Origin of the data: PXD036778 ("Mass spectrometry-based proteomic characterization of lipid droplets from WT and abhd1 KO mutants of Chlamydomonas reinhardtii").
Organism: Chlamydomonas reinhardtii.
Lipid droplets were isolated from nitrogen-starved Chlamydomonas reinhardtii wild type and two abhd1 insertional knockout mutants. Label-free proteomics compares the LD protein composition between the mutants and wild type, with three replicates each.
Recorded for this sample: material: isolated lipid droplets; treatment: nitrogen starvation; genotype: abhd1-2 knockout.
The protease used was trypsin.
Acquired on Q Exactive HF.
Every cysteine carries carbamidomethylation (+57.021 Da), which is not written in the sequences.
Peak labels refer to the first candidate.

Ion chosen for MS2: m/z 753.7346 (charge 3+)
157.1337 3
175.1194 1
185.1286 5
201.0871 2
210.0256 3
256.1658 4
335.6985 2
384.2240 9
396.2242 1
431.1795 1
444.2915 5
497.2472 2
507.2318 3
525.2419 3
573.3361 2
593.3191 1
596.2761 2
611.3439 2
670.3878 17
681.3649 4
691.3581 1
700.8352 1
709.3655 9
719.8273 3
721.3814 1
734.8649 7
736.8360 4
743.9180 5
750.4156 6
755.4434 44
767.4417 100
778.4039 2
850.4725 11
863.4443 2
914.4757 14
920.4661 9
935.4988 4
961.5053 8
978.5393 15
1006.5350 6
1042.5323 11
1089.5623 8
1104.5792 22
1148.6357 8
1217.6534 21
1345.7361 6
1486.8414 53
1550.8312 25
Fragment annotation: 175.12 [y1], 444.29 [y4], 573.34 [y5], 670.39 [y6], 335.70 [y6^2], 767.44 [y7], 384.22 [y7^2], 914.48 [y8], 1042.53 [y9], 1550.83 [y14], 185.13 [b2], 256.17 [b3], 709.37 [b8], 1104.58 [b12], 1217.65 [b13], 750.42 [y7-17], 850.47 [y8-64], 978.54 [y9-64], 1148.64 [y11-64], 1486.84 [y14-64], 396.22 [b5-18], 691.36 [b8-18], 157.13 [a2], 681.36 [a8]
Sequence: LAAASASHPLQGIQM[Oxidation]PPEGVLR (prob. 99%)
Modified residues: oxidation on M15 | Molecular formula: C98H163N29O30S | Theoretical neutral mass: 2258.1841 Da | Mass error: -1.0 ppm | Bond coverage: 11 of 21 | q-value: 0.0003 | From protein: Uncharacterized protein (CHLRE_07g324750v5, A0A2K3DJB0) | Taxon: Chlamydomonas reinhardtii | Measured neutral mass: 2258.182 Da